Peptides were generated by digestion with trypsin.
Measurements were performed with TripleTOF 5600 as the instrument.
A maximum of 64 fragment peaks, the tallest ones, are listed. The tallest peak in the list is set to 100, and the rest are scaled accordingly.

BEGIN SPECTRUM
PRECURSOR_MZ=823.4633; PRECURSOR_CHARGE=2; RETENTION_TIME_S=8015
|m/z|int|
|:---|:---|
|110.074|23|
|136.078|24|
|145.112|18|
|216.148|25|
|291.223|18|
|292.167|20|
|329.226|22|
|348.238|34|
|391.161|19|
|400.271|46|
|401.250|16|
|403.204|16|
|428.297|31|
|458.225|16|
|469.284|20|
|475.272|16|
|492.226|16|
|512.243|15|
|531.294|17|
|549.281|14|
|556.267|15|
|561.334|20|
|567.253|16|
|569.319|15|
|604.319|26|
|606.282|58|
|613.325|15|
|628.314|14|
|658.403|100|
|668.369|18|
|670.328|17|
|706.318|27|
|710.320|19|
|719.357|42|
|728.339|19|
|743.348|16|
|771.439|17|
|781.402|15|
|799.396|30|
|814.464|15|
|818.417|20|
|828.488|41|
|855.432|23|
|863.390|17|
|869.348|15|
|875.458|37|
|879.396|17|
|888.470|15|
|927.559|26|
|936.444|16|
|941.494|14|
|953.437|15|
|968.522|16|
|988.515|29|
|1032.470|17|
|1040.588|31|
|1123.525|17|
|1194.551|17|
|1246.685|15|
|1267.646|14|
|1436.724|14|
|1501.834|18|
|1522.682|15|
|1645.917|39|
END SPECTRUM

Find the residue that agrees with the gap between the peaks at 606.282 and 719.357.
The distance between the peaks is 113.075, which fits the residue mass of leucine or isoleucine (L/I), 113.084.

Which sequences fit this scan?
(itraq4)-ALAC(mmts)GIVGLPNVGK(itraq4)
Conf.: firm

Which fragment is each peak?
658.403 = y5 | 606.282 = b5 | 400.271 = b3 | 719.357 = b6 | 875.458 = b8 | 348.238 = y2 | 927.559 = y8 | 216.148 = b1 | 329.226 = b2 | 814.464 = parent-H2O^2+ | 1246.685 = y11